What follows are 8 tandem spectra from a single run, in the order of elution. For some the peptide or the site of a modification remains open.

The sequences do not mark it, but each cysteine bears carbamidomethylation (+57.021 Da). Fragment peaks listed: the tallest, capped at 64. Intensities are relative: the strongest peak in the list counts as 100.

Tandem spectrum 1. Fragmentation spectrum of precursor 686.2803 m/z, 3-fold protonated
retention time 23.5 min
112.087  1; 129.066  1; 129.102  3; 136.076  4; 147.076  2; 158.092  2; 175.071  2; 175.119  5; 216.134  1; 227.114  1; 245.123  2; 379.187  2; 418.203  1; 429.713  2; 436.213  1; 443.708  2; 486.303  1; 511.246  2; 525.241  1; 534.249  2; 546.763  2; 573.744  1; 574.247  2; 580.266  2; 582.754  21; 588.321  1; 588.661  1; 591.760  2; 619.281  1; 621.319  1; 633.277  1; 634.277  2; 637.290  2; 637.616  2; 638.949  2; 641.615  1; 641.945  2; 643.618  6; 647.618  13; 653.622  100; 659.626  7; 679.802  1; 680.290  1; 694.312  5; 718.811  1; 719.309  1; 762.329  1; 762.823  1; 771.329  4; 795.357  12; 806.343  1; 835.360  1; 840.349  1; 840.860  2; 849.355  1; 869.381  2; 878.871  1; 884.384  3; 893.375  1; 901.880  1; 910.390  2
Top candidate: SSSRGGS(ph)REYDTGGGSSSSR
Assignment confidence: fairly confident, 95%
Mods: phosphorylation on S7 | Calculated mass: 2055.8243 Da | Stretches of unproven order: S3-R4, G5-S7, R8-Y10, G15-S16
Labelled peaks:
112.087  1 (imm. R-NH3); 129.066  1 (unassigned); 129.102  3 (unassigned); 136.076  4 (imm. Y); 147.076  2 (a2); 158.092  2 (y1-NH3); 175.071  2 (b2); 175.119  5 (y1); 216.134  1 (unassigned); 227.114  1 (unassigned); 245.123  2 (y2-NH3); 379.187  2 (b8-H3PO4 2+); 418.203  1 (b4); 429.713  2 (unassigned); 436.213  1 (y4); 443.708  2 (b9-H3PO4 2+); 486.303  1 (unassigned); 511.246  2 (unassigned); 525.241  1 (b10-H3PO4 2+); 534.249  2 (unassigned); 546.763  2 (unassigned); 573.744  1 (unassigned); 574.247  2 (unassigned); 580.266  2 (y6); 582.754  21 (b11-H3PO4 2+); 588.321  1 (unassigned); 588.661  1 (unassigned); 591.760  2 (unassigned); 619.281  1 (y7-H2O); 621.319  1 (unassigned); 633.277  1 (b12-H3PO4 2+); 634.277  2 (unassigned); 637.290  2 (y7); 637.616  2 (unassigned); 638.949  2 (unassigned); 641.615  1 (unassigned); 641.945  2 (unassigned); 643.618  6 (unassigned); 647.618  13 (unassigned); 653.622  100 (prec-H3PO4 3+); 659.626  7 (unassigned); 679.802  1 (y13 2+); 680.290  1 (unassigned); 694.312  5 (y8); 718.811  1 (b15-H3PO4 2+); 719.309  1 (b15-H3PO4 2+ isotope); 762.329  1 (b16-H3PO4 2+); 762.823  1 (unassigned); 771.329  4 (y16-H3PO4 2+); 795.357  12 (y9); 806.343  1 (unassigned); 835.360  1 (unassigned); 840.349  1 (unassigned); 840.860  2 (unassigned); 849.355  1 (b18-H3PO4 2+); 869.381  2 (unassigned); 878.871  1 (unassigned); 884.384  3 (unassigned); 893.375  1 (unassigned); 901.880  1 (unassigned); 910.390  2 (y10)

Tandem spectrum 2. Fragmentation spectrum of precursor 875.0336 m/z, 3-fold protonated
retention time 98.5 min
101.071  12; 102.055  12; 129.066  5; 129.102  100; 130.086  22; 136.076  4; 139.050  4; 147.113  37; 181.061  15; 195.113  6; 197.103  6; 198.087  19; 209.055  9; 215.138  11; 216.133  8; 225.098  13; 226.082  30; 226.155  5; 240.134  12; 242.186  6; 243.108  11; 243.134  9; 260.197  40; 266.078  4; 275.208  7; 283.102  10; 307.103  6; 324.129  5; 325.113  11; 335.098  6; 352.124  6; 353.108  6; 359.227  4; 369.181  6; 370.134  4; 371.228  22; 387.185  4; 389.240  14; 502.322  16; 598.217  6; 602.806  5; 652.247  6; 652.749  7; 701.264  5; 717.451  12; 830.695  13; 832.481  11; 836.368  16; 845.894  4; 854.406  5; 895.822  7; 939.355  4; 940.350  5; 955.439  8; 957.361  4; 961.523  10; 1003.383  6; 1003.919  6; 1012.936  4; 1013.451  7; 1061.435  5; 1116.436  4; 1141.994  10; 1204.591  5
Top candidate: QNGSNDSDRYS(ph)DNEEDSKIELK
Assignment confidence: fairly confident, 85%
Other possibilities: QNGSNDS(ph)DRYSDNEEDSKIELK (doubtful, 10%)
The peaks do not settle the modification site.
Mods: phosphorylation on S11 | Calculated mass: 2622.0719 Da | Stretches of unproven order: Q1-N2, G3-D12, N13-E14, S17-K18
Labelled peaks (top candidate):
101.071  12 (a1); 102.055  12 (imm. E); 129.066  5 (unassigned); 129.102  100 (y1-H2O); 130.086  22 (y1-NH3); 136.076  4 (imm. Y); 139.050  4 (unassigned); 147.113  37 (y1); 181.061  15 (unassigned); 195.113  6 (unassigned); 197.103  6 (unassigned); 198.087  19 (unassigned); 209.055  9 (unassigned); 215.138  11 (internal-IE-CO); 216.133  8 (internal-SK); 225.098  13 (b2-H2O); 226.082  30 (b2-NH3); 226.155  5 (unassigned); 240.134  12 (unassigned); 242.186  6 (y2-H2O); 243.108  11 (b2); 243.134  9 (internal-IE); 260.197  40 (y2); 266.078  4 (unassigned); 275.208  7 (unassigned); 283.102  10 (b3-NH3); 307.103  6 (unassigned); 324.129  5 (unassigned); 325.113  11 (unassigned); 335.098  6 (unassigned); 352.124  6 (unassigned); 353.108  6 (unassigned); 359.227  4 (y6 2+); 369.181  6 (unassigned); 370.134  4 (b4-NH3); 371.228  22 (y3-H2O); 387.185  4 (unassigned); 389.240  14 (y3); 502.322  16 (y4); 598.217  6 (b6-H2O); 602.806  5 (y10 2+); 652.247  6 (unassigned); 652.749  7 (unassigned); 701.264  5 (unassigned); 717.451  12 (y6); 830.695  13 (unassigned); 832.481  11 (y7); 836.368  16 (unassigned); 845.894  4 (unassigned); 854.406  5 (y14-H3PO4 2+); 895.822  7 (unassigned); 939.355  4 (unassigned); 940.350  5 (unassigned); 955.439  8 (y16-H3PO4 2+); 957.361  4 (b9-NH3); 961.523  10 (y8); 1003.383  6 (unassigned); 1003.919  6 (unassigned); 1012.936  4 (unassigned); 1013.451  7 (unassigned); 1061.435  5 (unassigned); 1116.436  4 (unassigned); 1141.994  10 (y20-H3PO4 2+); 1204.591  5 (y10)

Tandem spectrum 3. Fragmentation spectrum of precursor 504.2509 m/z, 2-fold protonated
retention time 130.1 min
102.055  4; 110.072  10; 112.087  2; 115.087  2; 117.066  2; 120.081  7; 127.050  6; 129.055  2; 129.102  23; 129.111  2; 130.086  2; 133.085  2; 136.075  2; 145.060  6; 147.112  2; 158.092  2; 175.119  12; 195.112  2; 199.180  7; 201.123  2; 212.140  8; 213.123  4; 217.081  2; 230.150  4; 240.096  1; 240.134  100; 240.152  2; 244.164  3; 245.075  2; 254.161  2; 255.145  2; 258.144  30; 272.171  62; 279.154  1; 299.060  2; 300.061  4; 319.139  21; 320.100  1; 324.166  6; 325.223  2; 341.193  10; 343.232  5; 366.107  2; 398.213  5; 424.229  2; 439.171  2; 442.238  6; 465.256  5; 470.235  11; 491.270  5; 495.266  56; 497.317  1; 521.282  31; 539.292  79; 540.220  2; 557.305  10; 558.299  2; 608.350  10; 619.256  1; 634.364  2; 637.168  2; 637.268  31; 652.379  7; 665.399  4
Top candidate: GSLLPTS(ph)PR
Assignment confidence: confident, 99%
Mods: phosphorylation on S7 | Calculated mass: 1006.4849 Da | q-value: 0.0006 | Stretches of unproven order: G1-S2
Labelled peaks:
102.055  4 (unassigned); 110.072  10 (unassigned); 112.087  2 (imm. R-NH3); 115.087  2 (unassigned); 117.066  2 (a2); 120.081  7 (unassigned); 127.050  6 (b2-H2O); 129.055  2 (unassigned); 129.102  23 (unassigned); 129.111  2 (unassigned); 130.086  2 (unassigned); 133.085  2 (unassigned); 136.075  2 (unassigned); 145.060  6 (b2); 147.112  2 (unassigned); 158.092  2 (y1-NH3); 175.119  12 (y1); 195.112  2 (unassigned); 199.180  7 (unassigned); 201.123  2 (internal-SL); 212.140  8 (unassigned); 213.123  4 (unassigned); 217.081  2 (unassigned); 230.150  4 (a3); 240.096  1 (unassigned); 240.134  100 (b3-H2O); 240.152  2 (unassigned); 244.164  3 (unassigned); 245.075  2 (unassigned); 254.161  2 (y2-H2O); 255.145  2 (y2-NH3); 258.144  30 (b3); 272.171  62 (y2); 279.154  1 (unassigned); 299.060  2 (unassigned); 300.061  4 (unassigned); 319.139  21 (y5 2+); 320.100  1 (unassigned); 324.166  6 (unassigned); 325.223  2 (unassigned); 341.193  10 (y3-H3PO4); 343.232  5 (unassigned); 366.107  2 (internal-PTS(ph)); 398.213  5 (unassigned); 424.229  2 (unassigned); 439.171  2 (y3); 442.238  6 (y4-H3PO4); 465.256  5 (unassigned); 470.235  11 (unassigned); 491.270  5 (unassigned); 495.266  56 (unassigned); 497.317  1 (unassigned); 521.282  31 (unassigned); 539.292  79 (y5-H3PO4); 540.220  2 (y4); 557.305  10 (unassigned); 558.299  2 (unassigned); 608.350  10 (unassigned); 619.256  1 (y5-H2O); 634.364  2 (unassigned); 637.168  2 (unassigned); 637.268  31 (y5); 652.379  7 (y6-H3PO4); 665.399  4 (unassigned)

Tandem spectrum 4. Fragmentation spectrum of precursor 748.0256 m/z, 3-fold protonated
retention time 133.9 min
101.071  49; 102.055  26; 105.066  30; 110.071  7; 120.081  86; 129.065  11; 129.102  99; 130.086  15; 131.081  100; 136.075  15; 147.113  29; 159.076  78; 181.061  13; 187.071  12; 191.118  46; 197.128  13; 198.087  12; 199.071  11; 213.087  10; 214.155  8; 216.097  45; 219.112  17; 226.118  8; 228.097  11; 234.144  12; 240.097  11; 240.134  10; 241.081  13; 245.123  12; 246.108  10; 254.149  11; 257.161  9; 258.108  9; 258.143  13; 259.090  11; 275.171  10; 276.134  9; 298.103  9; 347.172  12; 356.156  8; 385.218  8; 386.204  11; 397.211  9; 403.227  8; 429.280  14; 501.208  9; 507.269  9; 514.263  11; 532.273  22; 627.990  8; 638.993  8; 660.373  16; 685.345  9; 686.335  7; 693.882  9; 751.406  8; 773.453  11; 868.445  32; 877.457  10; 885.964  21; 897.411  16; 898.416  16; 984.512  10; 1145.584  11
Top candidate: SASQSS(ph)LDKLDQELKEQQK
Assignment confidence: tentative, 55%
Other possibilities: SASQS(ph)SLDKLDQELKEQQK (tentative, 45%)
The peaks do not settle the modification site.
Labelled peaks (top candidate):
101.071  49 (imm. Q); 102.055  26 (imm. E); 105.066  30 (unassigned); 110.071  7 (unassigned); 120.081  86 (unassigned); 129.065  11 (unassigned); 129.102  99 (y1-H2O); 130.086  15 (y1-NH3); 131.081  100 (a2); 136.075  15 (unassigned); 147.113  29 (y1); 159.076  78 (b2); 181.061  13 (unassigned); 187.071  12 (unassigned); 191.118  46 (unassigned); 197.128  13 (unassigned); 198.087  12 (unassigned); 199.071  11 (unassigned); 213.087  10 (unassigned); 214.155  8 (unassigned); 216.097  45 (unassigned); 219.112  17 (unassigned); 226.118  8 (unassigned); 228.097  11 (b3-H2O); 234.144  12 (unassigned); 240.097  11 (unassigned); 240.134  10 (unassigned); 241.081  13 (unassigned); 245.123  12 (unassigned); 246.108  10 (b3); 254.149  11 (unassigned); 257.161  9 (y2-H2O); 258.108  9 (unassigned); 258.143  13 (y2-NH3); 259.090  11 (unassigned); 275.171  10 (y2); 276.134  9 (unassigned); 298.103  9 (unassigned); 347.172  12 (unassigned); 356.156  8 (b4-H2O); 385.218  8 (y3-H2O); 386.204  11 (y3-NH3); 397.211  9 (unassigned); 403.227  8 (y3); 429.280  14 (unassigned); 501.208  9 (unassigned); 507.269  9 (y8-NH3 2+); 514.263  11 (y4-H2O); 532.273  22 (y4); 627.990  8 (unassigned); 638.993  8 (unassigned); 660.373  16 (y5); 685.345  9 (unassigned); 686.335  7 (unassigned); 693.882  9 (y11 2+); 751.406  8 (y12 2+); 773.453  11 (y6); 868.445  32 (unassigned); 877.457  10 (unassigned); 885.964  21 (y15-H3PO4 2+); 897.411  16 (unassigned); 898.416  16 (unassigned); 984.512  10 (unassigned); 1145.584  11 (y9)

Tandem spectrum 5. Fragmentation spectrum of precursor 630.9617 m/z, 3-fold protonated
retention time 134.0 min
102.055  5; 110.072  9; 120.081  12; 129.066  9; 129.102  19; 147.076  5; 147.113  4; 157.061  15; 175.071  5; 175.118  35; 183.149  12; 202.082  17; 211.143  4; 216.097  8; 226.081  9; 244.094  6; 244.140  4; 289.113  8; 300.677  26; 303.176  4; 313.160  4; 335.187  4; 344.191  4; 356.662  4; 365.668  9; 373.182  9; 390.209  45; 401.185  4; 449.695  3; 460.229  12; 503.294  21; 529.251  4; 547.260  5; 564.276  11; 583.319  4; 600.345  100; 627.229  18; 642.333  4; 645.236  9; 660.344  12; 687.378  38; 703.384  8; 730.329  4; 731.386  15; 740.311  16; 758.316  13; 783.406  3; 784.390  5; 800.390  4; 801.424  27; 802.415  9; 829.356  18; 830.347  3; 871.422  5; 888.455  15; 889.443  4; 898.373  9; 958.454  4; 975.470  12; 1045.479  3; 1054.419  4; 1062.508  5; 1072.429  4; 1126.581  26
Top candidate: SRS(ph)FSLASSSNSPISQR
Assignment confidence: confident, 98%
Mods: phosphorylation on S3 | Calculated mass: 1889.8633 Da | Stretches of unproven order: S1-R2, S3-S5
Labelled peaks:
102.055  5 (unassigned); 110.072  9 (unassigned); 120.081  12 (imm. F); 129.066  9 (unassigned); 129.102  19 (unassigned); 147.076  5 (internal-SS-CO); 147.113  4 (unassigned); 157.061  15 (internal-SS-H2O); 175.071  5 (internal-SS); 175.118  35 (y1); 183.149  12 (internal-PI-CO); 202.082  17 (internal-SN); 211.143  4 (internal-PI); 216.097  8 (internal-SQ); 226.081  9 (unassigned); 244.094  6 (unassigned); 244.140  4 (b2); 289.113  8 (internal-SSN); 300.677  26 (y5 2+); 303.176  4 (y2); 313.160  4 (b3-H3PO4); 335.187  4 (y6-H2O 2+); 344.191  4 (y6 2+); 356.662  4 (unassigned); 365.668  9 (unassigned); 373.182  9 (y3-NH3); 390.209  45 (y3); 401.185  4 (unassigned); 449.695  3 (b8-H2O 2+); 460.229  12 (b4-H3PO4); 503.294  21 (y4); 529.251  4 (unassigned); 547.260  5 (b5-H3PO4); 564.276  11 (unassigned); 583.319  4 (y5-NH3); 600.345  100 (y5); 627.229  18 (b5-H2O); 642.333  4 (unassigned); 645.236  9 (b5); 660.344  12 (b6-H3PO4); 687.378  38 (y6); 703.384  8 (unassigned); 730.329  4 (a6); 731.386  15 (b7-H3PO4); 740.311  16 (b6-H2O); 758.316  13 (b6); 783.406  3 (y7-H2O); 784.390  5 (y7-NH3); 800.390  4 (unassigned); 801.424  27 (y7); 802.415  9 (unassigned); 829.356  18 (b7); 830.347  3 (unassigned); 871.422  5 (y8-NH3); 888.455  15 (y8); 889.443  4 (unassigned); 898.373  9 (b8-H2O); 958.454  4 (y9-NH3); 975.470  12 (y9); 1045.479  3 (y10-NH3); 1054.419  4 (unassigned); 1062.508  5 (y10); 1072.429  4 (b10-H2O); 1126.581  26 (unassigned)

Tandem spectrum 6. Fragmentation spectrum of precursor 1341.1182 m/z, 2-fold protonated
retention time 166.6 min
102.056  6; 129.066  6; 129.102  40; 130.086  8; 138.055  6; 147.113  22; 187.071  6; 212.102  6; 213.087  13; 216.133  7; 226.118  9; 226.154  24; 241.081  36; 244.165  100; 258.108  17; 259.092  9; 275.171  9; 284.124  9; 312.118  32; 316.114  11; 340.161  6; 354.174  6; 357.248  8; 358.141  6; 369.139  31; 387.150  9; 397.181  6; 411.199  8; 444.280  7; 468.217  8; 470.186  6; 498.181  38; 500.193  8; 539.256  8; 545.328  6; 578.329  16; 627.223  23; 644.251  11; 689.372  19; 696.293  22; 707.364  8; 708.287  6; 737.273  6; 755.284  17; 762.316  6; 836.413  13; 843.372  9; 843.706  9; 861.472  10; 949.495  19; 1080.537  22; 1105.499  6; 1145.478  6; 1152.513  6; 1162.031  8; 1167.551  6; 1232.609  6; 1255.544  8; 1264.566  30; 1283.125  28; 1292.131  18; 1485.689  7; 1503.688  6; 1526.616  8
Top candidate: KSFSKEELMSS(ph)DLEETAGSTSIPK
Assignment confidence: leaning, 80%
Other possibilities: KSFSKEELMS(ph)SDLEETAGSTSIPK (doubtful, 15%)
The peaks do not settle the modification site.
Labelled peaks (top candidate):
102.056  6 (imm. E); 129.066  6 (unassigned); 129.102  40 (y1-H2O); 130.086  8 (y1-NH3); 138.055  6 (unassigned); 147.113  22 (y1); 187.071  6 (unassigned); 212.102  6 (unassigned); 213.087  13 (unassigned); 216.133  7 (b2); 226.118  9 (unassigned); 226.154  24 (y2-H2O); 241.081  36 (unassigned); 244.165  100 (y2); 258.108  17 (unassigned); 259.092  9 (unassigned); 275.171  9 (unassigned); 284.124  9 (unassigned); 312.118  32 (unassigned); 316.114  11 (unassigned); 340.161  6 (unassigned); 354.174  6 (unassigned); 357.248  8 (y3); 358.141  6 (unassigned); 369.139  31 (unassigned); 387.150  9 (unassigned); 397.181  6 (unassigned); 411.199  8 (unassigned); 444.280  7 (y4); 468.217  8 (unassigned); 470.186  6 (unassigned); 498.181  38 (unassigned); 500.193  8 (unassigned); 539.256  8 (unassigned); 545.328  6 (y5); 578.329  16 (b5); 627.223  23 (unassigned); 644.251  11 (unassigned); 689.372  19 (unassigned); 696.293  22 (unassigned); 707.364  8 (b6); 708.287  6 (unassigned); 737.273  6 (unassigned); 755.284  17 (unassigned); 762.316  6 (unassigned); 836.413  13 (b7); 843.372  9 (unassigned); 843.706  9 (unassigned); 861.472  10 (y9); 949.495  19 (b8); 1080.537  22 (b9); 1105.499  6 (unassigned); 1145.478  6 (unassigned); 1152.513  6 (unassigned); 1162.031  8 (unassigned); 1167.551  6 (unassigned); 1232.609  6 (unassigned); 1255.544  8 (unassigned); 1264.566  30 (unassigned); 1283.125  28 (unassigned); 1292.131  18 (prec-H3PO4 2+); 1485.689  7 (unassigned); 1503.688  6 (unassigned); 1526.616  8 (unassigned)

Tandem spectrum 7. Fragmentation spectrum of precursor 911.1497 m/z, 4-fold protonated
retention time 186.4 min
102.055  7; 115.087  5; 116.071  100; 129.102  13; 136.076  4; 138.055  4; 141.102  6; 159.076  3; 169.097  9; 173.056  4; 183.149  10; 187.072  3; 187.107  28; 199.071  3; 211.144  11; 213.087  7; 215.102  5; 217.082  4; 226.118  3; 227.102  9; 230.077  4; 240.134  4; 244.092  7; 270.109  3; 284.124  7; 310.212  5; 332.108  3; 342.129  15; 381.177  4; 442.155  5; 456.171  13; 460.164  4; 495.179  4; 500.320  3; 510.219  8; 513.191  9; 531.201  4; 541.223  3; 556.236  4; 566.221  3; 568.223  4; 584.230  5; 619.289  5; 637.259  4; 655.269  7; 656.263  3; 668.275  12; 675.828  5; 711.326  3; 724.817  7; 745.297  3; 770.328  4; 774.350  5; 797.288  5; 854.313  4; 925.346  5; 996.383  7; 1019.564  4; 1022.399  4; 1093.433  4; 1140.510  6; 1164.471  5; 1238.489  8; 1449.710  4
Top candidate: SGSGPS(ph)LKGEEEPLVASEDGAVDAPAPDEPEGGDGAAP
Assignment confidence: doubtful, 30%
Other possibilities: SGS(ph)GPSLKGEEEPLVASEDGAVDAPAPDEPEGGDGAAP (doubtful, 20%); S(ph)GSGPSLKGEEEPLVASEDGAVDAPAPDEPEGGDGAAP (doubtful, 10%)
The peaks do not settle the modification site.
Labelled peaks (top candidate):
102.055  7 (imm. E); 115.087  5 (unassigned); 116.071  100 (y1); 129.102  13 (unassigned); 136.076  4 (unassigned); 138.055  4 (unassigned); 141.102  6 (unassigned); 159.076  3 (internal-AS); 169.097  9 (y2-H2O); 173.056  4 (internal-DG); 183.149  10 (internal-PL-CO); 187.072  3 (internal-GE); 187.107  28 (y2); 199.071  3 (internal-SE-H2O); 211.144  11 (internal-PL); 213.087  7 (internal-PD); 215.102  5 (internal-VD); 217.082  4 (internal-SE); 226.118  3 (unassigned); 227.102  9 (internal-EP); 230.077  4 (internal-GGD); 240.134  4 (y3-H2O); 244.092  7 (internal-DGA); 270.109  3 (unassigned); 284.124  7 (internal-DAP); 310.212  5 (internal-PLV); 332.108  3 (internal-SED); 342.129  15 (internal-PDE); 381.177  4 (internal-PAPD); 442.155  5 (unassigned); 456.171  13 (internal-PEGGD); 460.164  4 (unassigned); 495.179  4 (unassigned); 500.320  3 (unassigned); 510.219  8 (internal-PAPDE); 513.191  9 (internal-PEGGDG); 531.201  4 (unassigned); 541.223  3 (unassigned); 556.236  4 (unassigned); 566.221  3 (unassigned); 568.223  4 (internal-PDEPE); 584.230  5 (unassigned); 619.289  5 (b13-H3PO4 2+); 637.259  4 (unassigned); 655.269  7 (y8-H2O); 656.263  3 (unassigned); 668.275  12 (b13 2+); 675.828  5 (b14-H3PO4 2+); 711.326  3 (unassigned); 724.817  7 (b14 2+); 745.297  3 (unassigned); 770.328  4 (y9); 774.350  5 (b15 2+); 797.288  5 (unassigned); 854.313  4 (unassigned); 925.346  5 (unassigned); 996.383  7 (y11-H2O); 1019.564  4 (unassigned); 1022.399  4 (unassigned); 1093.433  4 (y12-H2O); 1140.510  6 (b12-H3PO4); 1164.471  5 (y13-H2O); 1238.489  8 (b12); 1449.710  4 (b15-H3PO4)

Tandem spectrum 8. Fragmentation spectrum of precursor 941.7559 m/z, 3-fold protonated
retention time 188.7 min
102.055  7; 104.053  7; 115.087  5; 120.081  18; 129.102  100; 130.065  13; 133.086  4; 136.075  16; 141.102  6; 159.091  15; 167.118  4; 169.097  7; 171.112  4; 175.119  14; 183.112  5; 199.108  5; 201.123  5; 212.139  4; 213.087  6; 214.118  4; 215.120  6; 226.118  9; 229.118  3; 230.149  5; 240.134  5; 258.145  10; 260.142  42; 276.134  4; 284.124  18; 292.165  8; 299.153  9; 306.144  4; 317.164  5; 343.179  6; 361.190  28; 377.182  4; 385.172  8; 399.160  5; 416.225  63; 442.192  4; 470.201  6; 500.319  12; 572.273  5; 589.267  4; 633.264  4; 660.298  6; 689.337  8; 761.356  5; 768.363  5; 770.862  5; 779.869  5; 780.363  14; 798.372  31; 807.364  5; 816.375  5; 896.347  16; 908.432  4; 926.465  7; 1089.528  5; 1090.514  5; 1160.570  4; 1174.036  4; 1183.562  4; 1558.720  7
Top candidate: MKTPADTGFAFPDWAYKPESS(ph)PGSR
Assignment confidence: leaning, 80%
Other possibilities: MKTPADTGFAFPDWAYKPES(ph)SPGSR (doubtful, 10%)
The peaks do not settle the modification site.
Labelled peaks (top candidate):
102.055  7 (imm. E); 104.053  7 (imm. M); 115.087  5 (unassigned); 120.081  18 (imm. F); 129.102  100 (unassigned); 130.065  13 (unassigned); 133.086  4 (unassigned); 136.075  16 (imm. Y); 141.102  6 (internal-PA-CO); 159.091  15 (imm. W); 167.118  4 (unassigned); 169.097  7 (internal-PA); 171.112  4 (internal-TP-CO); 175.119  14 (y1); 183.112  5 (unassigned); 199.108  5 (internal-TP); 201.123  5 (unassigned); 212.139  4 (internal-KT-H2O); 213.087  6 (internal-PD); 214.118  4 (unassigned); 215.120  6 (unassigned); 226.118  9 (unassigned); 229.118  3 (unassigned); 230.149  5 (internal-KT); 240.134  5 (unassigned); 258.145  10 (unassigned); 260.142  42 (b2); 276.134  4 (internal-GFA); 284.124  18 (internal-PAD); 292.165  8 (internal-YK); 299.153  9 (unassigned); 306.144  4 (internal-TGF); 317.164  5 (unassigned); 343.179  6 (b3-H2O); 361.190  28 (b3); 377.182  4 (internal-TGFA); 385.172  8 (internal-TPAD); 399.160  5 (unassigned); 416.225  63 (y4); 442.192  4 (internal-PADTG); 470.201  6 (internal-PDWA); 500.319  12 (unassigned); 572.273  5 (y6-H3PO4); 589.267  4 (unassigned); 633.264  4 (internal-PDWAY); 660.298  6 (unassigned); 689.337  8 (unassigned); 761.356  5 (internal-PDWAYK); 768.363  5 (unassigned); 770.862  5 (unassigned); 779.869  5 (y14-H3PO4 2+); 780.363  14 (unassigned); 798.372  31 (y8-H3PO4); 807.364  5 (unassigned); 816.375  5 (unassigned); 896.347  16 (y8); 908.432  4 (unassigned); 926.465  7 (y9-H3PO4); 1089.528  5 (y10-H3PO4); 1090.514  5 (unassigned); 1160.570  4 (y11-H3PO4); 1174.036  4 (unassigned); 1183.562  4 (unassigned); 1558.720  7 (y14-H3PO4)

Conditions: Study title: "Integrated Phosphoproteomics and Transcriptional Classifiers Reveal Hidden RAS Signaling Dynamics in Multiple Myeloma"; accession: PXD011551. The sample is from Homo sapiens. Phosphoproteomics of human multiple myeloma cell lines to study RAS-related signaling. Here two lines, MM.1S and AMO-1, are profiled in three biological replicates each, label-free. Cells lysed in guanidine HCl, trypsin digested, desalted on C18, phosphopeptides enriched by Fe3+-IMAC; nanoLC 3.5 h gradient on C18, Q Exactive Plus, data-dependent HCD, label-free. Sample conditions: health: multiple myeloma; strain: AMO-1; extract: phosphopeptide enrichment (Fe3+-IMAC). Digested with trypsin. Which instrument and fragmentation? Q Exactive Plus and HCD.